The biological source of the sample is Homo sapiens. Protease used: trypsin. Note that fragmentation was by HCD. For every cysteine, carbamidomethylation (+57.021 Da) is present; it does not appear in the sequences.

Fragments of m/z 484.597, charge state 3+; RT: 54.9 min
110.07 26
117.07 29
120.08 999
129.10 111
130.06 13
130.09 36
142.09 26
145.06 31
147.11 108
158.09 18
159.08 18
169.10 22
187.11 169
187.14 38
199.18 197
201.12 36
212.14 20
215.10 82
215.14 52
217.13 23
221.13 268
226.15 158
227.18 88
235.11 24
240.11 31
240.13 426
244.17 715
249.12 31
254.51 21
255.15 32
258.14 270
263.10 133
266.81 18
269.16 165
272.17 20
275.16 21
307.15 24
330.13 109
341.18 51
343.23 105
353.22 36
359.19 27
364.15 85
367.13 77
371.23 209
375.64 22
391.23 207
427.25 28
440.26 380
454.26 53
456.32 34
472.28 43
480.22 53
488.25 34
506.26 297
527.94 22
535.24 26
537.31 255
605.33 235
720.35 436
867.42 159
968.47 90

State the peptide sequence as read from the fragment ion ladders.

The precursor sits at m/z 484.597 with charge 3+, so the neutral mass is 1450.769 Da.

Starting from water plus a proton (19.018), the y series reads from the C-terminus:
y1 147.11: +128.09 = K
y2 244.17: +97.06 = P
y3 391.23: +147.06 = F
y4 506.26: +115.03 = D
y5 605.33: +99.07 = V
y6 720.35: +115.02 = D
y7 867.42: +147.07 = F
y8 968.47: +101.05 = T
The last y ion falls 483.31 short of MH+, which corresponds to a gap of unknown composition

b ions read from the N-terminal end; the starting point is a proton (1.007):
b2 145.06: +144.05 = a gap (could be G + S, in either order)
b3 258.14: +113.08 = L/I
b4 371.23: +113.09 = L/I

Joining the ladders at b 371.23 and y 968.47: 113.08 = L/I

Combined: [144.05]LLLTFDVDFPK. These steps give only the mass of each gap. Leu and Ile weigh the same, so both are written L.

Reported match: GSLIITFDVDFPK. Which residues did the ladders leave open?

144.05 = GS (calculated 144.053)
Calculated mass 1450.771 Da; observed 1450.769 Da.

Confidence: 0.99
Peak identities: 147.11 -> y(1), 244.17 -> y(2), 391.23 -> y(3), 506.26 -> y(4), 605.33 -> y(5), 720.35 -> y(6), 867.42 -> y(7), 968.47 -> y(8), 145.06 -> b(2), 258.14 -> b(3), 371.23 -> b(4), 129.10 -> y(1)-H2O, 130.09 -> y(1)-NH3, 226.15 -> y(2)-H2O, 488.25 -> y(4)-H2O, 240.13 -> b(3)-H2O, 353.22 -> b(4)-H2O, 117.07 -> a(2), 343.23 -> a(4), 187.11 -> int. DV-CO, 187.14 -> int. IT-CO, 199.18 -> int. LI-CO, 201.12 -> int. SL, 215.10 -> int. DV, 215.14 -> int. IT, 221.13 -> int. TF-CO, 227.18 -> int. LI, 235.11 -> int. FD-CO, 249.12 -> int. TF, 263.10 -> int. FD, 330.13 -> int. DVD, 364.15 -> int. TFD, 120.08 -> imm(F)